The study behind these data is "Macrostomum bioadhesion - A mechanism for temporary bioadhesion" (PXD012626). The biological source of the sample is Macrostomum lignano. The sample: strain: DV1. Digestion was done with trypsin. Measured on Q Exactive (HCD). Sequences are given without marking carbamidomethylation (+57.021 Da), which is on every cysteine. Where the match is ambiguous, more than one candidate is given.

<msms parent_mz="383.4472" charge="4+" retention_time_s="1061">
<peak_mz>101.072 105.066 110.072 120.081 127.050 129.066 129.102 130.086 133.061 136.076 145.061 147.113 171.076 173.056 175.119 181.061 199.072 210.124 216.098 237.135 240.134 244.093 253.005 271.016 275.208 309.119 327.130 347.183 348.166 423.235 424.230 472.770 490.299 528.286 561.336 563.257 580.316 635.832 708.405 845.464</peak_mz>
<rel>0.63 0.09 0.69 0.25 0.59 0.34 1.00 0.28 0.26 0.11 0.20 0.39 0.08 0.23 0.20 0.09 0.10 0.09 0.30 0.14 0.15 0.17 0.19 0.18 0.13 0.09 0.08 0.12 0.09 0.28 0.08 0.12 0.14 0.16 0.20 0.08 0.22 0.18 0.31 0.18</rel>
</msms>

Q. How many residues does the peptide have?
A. Peptide length = 14 residues.

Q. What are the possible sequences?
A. AGDQSQVHFASQKK
Probability: 99%
Lower-ranked matches: none

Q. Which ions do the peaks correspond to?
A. [(129.102, "y1-H2O"), (110.072, "H immonium"), (101.072, "a2"), (147.113, "y1"), (129.066, "b2"), (708.405, "y6"), (216.098, "a3"), (130.086, "y1-NH3"), (423.235, "y7^2"), (120.081, "F immonium"), (173.056, "int GD"), (580.316, "y10^2"), (561.336, "y5"), (145.061, "int GD-CO"), (635.832, "y11-NH3^2"), (845.464, "y7"), (244.093, "b3"), (528.286, "y9-NH3^2"), (237.135, "int VH"), (490.299, "y4"), (275.208, "y2"), (472.770, "y8^2")]

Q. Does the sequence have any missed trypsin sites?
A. 1, namely after K13.

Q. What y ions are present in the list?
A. y1, y2, y4, y5, y6, y7, y8 and y10.

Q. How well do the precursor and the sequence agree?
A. The mass error is +0.7 ppm, as the calculated m/z is 383.4469.

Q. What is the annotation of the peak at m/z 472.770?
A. Assignment for m/z 472.770: y8^2, i.e. the last 8 residues (VHFASQKK), charge 2+.